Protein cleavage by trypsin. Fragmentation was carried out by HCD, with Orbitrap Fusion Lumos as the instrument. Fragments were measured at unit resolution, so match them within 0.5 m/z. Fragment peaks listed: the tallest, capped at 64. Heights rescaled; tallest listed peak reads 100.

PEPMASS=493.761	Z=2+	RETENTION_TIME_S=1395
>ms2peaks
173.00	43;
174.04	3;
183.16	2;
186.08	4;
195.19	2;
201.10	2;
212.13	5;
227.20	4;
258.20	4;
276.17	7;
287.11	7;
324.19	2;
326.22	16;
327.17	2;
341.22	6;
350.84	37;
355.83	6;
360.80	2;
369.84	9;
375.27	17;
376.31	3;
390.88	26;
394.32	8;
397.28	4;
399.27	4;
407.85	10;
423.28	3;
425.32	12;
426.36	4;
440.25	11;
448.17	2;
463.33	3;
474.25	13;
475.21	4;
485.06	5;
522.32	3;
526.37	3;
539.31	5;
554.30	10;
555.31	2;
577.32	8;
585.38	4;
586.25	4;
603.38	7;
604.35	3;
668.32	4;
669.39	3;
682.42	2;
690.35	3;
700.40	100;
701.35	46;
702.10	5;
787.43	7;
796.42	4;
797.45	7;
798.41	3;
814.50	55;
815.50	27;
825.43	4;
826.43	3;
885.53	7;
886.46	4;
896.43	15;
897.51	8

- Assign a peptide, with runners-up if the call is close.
  TANPEVVEK
Assignment confidence: 0.99

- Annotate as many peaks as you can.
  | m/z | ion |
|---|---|
| 173.00 | b2 |
| 258.20 | y2-H2O |
| 276.17 | y2 |
| 287.11 | b3 |
| 350.84 | y6²⁺ |
| 375.27 | y3 |
| 376.31 | y3 M+1 |
| 407.85 | y7²⁺ |
| 474.25 | y4 |
| 475.21 | y4 M+1 |
| 585.38 | y5-H2O |
| 603.38 | y5 |
| 604.35 | y5 M+1 |
| 682.42 | y6-H2O |
| 700.40 | y6 |
| 701.35 | y6 M+1 |
| 796.42 | y7-H2O |
| 797.45 | y7-NH3 |
| 798.41 | y7-NH3 M+1 |
| 814.50 | y7 |
| 815.50 | y7 M+1 |
| 885.53 | y8 |
| 886.46 | y8 M+1 |

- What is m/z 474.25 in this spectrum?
  m/z 474.25 is identified as y4, representing the last 4 residues (VVEK), charge 1+.